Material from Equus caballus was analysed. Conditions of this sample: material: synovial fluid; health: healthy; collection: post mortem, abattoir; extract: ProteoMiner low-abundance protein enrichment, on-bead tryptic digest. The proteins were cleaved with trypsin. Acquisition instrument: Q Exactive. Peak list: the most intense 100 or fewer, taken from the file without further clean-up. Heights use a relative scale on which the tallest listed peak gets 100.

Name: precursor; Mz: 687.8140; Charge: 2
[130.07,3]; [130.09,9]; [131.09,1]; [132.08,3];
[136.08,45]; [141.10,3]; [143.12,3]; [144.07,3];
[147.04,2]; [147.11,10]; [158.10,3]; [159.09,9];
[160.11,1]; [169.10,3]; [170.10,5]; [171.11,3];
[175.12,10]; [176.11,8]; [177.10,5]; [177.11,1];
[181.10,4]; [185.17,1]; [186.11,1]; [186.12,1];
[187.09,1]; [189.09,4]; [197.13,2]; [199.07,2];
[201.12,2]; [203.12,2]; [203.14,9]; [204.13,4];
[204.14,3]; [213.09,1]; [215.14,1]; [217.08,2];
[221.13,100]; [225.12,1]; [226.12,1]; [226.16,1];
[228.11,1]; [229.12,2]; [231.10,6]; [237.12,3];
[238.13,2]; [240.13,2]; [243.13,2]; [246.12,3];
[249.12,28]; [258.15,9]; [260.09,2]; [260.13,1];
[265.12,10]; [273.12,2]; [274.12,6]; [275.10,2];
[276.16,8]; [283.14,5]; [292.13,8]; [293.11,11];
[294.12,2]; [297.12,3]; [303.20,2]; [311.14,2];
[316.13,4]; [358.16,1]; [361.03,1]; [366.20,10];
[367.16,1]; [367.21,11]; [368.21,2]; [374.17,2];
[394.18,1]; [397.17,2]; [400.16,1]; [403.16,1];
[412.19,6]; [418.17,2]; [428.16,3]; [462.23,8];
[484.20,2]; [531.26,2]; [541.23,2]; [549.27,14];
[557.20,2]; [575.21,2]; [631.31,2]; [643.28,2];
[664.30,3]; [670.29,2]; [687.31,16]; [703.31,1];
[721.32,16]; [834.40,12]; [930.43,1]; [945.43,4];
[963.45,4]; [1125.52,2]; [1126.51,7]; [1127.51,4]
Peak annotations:
| m/z | ion |
|---|---|
| 147.11 | y1 |
| 276.16 | y2 |
| 462.23 | y3 |
| 549.27 | y4 |
| 664.30 | y5 |
| 721.32 | y6 |
| 834.40 | y7 |
| 963.45 | y8 |
| 1126.51 | y9 |
| 249.12 | b2 |
| 412.19 | b3 |
| 541.23 | b4 |
| 130.09 | y1-NH3 |
| 258.15 | y2-H2O |
| 531.26 | y4-H2O |
| 703.31 | y6-H2O |
| 945.43 | y8-H2O |
| 394.18 | b3-H2O |
| 221.13 | a2 |
| 143.12 | internal-IG-CO |
| 171.11 | internal-IG |
| 215.14 | internal-Q[Deamidated]I-CO |
| 243.13 | internal-Q[Deamidated]I |
| 246.12 | internal-SW-CO |
| 260.09 | internal-GDS |
| 265.12 | internal-YQ[Deamidated]-CO |
| 274.12 | internal-SW |
| 283.14 | internal-FY-CO |
| 293.11 | internal-YQ[Deamidated] |
| 311.14 | internal-FY |
| 316.13 | internal-WE |
| 403.16 | internal-SWE |
| 136.08 | imm. Y |
| 159.09 | imm. W |
| 131.09 | y1-NH3 13C |
| 294.12 | internal-YQ[Deamidated] 13C |
| 1127.51 | y9 13C |
Best candidate: TFYQ[Deamidated]IGDSWEK
Estimated probability: 99%
PTMs: deamidation on Q4; Chemical formula: C64H87N13O21; Intensity explained: 65%; Cleavages seen: 9 of 10; Protein match: Fibronectin (FN1, Q28377); Location: 568-578; Protein's organism: Equus caballus; Order not fixed by the main ion series: T1-F2